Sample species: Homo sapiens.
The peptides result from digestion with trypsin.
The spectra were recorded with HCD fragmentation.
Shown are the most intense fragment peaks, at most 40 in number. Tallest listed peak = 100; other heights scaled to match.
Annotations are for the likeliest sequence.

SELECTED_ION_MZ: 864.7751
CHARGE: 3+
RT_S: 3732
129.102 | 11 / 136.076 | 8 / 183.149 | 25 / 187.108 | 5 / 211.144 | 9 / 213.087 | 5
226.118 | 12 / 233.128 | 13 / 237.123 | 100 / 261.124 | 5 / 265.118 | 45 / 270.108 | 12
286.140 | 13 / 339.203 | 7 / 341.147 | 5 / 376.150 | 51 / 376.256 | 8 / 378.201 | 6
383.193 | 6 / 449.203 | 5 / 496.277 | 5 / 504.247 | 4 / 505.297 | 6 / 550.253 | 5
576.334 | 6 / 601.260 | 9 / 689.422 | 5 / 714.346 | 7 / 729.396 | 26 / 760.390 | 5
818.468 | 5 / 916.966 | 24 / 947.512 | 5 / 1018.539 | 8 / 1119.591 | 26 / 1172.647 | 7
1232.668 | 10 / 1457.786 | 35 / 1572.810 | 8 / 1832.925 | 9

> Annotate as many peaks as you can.
a2: 237.123
int. PYD: 376.150
b2: 265.118
y13: 1457.786
y13++: 729.396
y10: 1119.591
int. PI-CO: 183.149
y16++: 916.966
int. PY-CO: 233.128
int. LGD: 286.140
int. GDP: 270.108
int. PQ: 226.118
y1-H2O: 129.102
y11: 1232.668
int. PYDPQ: 601.260
int. PI: 211.144
y16: 1832.925
y3: 376.256
Y immonium: 136.076
y14: 1572.810
y9: 1018.539
int. PYDPQI: 714.346
int. PQI: 339.203
y5: 576.334
y4: 505.297
b3: 378.201
int. LGDP: 383.193
b7: 760.390
y6: 689.422
y8: 947.512
y7: 818.468
int. YLGD: 449.203
int. DP: 213.087
b5: 550.253
int. DPQ: 341.147
int. PY: 261.124

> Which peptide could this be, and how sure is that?
* TYLGDPIPYDPQITAEELAEKTK 0.99

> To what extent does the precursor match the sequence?
Error in ppm: +1.1 (calculated m/z 864.7742).

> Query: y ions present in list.
y3, y4, y5, y6, y7, y8, y9, y10, y11, y13, y14 and y16.

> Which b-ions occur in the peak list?
b2, b3, b5 and b7.

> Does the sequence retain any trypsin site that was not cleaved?
1, C-terminal to K21.